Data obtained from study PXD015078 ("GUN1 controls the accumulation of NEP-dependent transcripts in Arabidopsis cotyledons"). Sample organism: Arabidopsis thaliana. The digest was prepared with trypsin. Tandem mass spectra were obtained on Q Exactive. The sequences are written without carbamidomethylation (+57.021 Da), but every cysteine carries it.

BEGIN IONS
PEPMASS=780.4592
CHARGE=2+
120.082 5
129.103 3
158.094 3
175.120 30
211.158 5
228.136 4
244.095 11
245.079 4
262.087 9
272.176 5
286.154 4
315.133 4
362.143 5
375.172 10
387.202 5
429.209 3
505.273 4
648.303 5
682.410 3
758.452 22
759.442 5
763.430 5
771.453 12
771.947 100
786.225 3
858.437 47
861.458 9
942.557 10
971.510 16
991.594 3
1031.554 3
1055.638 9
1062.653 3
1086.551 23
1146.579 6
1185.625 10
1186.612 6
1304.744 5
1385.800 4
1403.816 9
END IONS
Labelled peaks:
175.120 y1
505.273 y5
991.594 y9
1062.653 y10
1304.744 y12
1403.816 y13
682.410 b6
942.557 b8
1055.638 b9
1385.800 b13
158.094 y1-17
286.154 y3-17
387.202 y4-17
771.453 p-18(2+)
771.947 p-17(2+)
120.082 immonium F
Leading candidate: RVNQAIFLLTTGAR - 50% / RVNQAIFLITTGAR - 50%
I/L variants: identical fragment masses.
Measured neutral mass: 1558.904 Da